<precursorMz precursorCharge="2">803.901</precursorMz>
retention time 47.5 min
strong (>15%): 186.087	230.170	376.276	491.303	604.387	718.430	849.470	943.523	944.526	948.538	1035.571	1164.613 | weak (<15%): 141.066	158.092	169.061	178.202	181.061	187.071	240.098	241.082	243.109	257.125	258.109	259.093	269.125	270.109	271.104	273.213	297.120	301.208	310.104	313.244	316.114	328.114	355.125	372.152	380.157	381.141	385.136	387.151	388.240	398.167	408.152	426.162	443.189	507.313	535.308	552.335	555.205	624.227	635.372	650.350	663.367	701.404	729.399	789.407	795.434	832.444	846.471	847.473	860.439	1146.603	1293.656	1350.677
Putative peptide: ANAGEESVMNLDK(tmt) (0.99)
PTMs: a TMT 6/10/11-plex tag on K13; Share of listed intensity explained: 76%; Protein's organism: Mus musculus; Neutral mass: 1605.787 Da
Matched peaks: 849.470: y5+, 376.276: y1+, 718.430: y4+, 491.303: y2+, 230.170: whole tag, 1035.571: y7+, 604.387: y3+, 186.087: b2+, 948.538: y6+, 1164.613: y8+, 297.120: b4-NH3+, 187.071: internal GE, 701.404: y4-NH3+, 258.109: internal AGE, 1350.677: y10+, 169.061: b2-NH3+, 832.444: y5-NH3+, 257.125: b3+, 1146.603: y8-H2O+, 259.093: internal EE, 316.114: internal GEE, 426.162: b5-NH3+, 1293.656: y9+, 387.151: internal AGEE, 241.082: internal EE-H2O, 240.098: b3-NH3+, 243.109: internal NAG, 372.152: internal NAGE, 443.189: b5+, 158.092: a2+, 555.205: b6-NH3+

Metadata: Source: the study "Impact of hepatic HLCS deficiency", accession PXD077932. Organism(s): Mus musculus. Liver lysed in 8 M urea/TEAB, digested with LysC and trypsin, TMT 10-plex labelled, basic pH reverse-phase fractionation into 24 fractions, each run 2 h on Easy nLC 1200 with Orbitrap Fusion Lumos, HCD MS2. Recorded for this sample: run type: fraction series; material: liver; genotype: Hlcs floxed; time: 24 h fasted; tmt mix: eGFP-injected control and iCre-injected Hlcs liver knockout; fraction: 7. Cleaved with trypsin. Acquisition details: instrument Orbitrap Fusion Lumos, fragmentation HCD.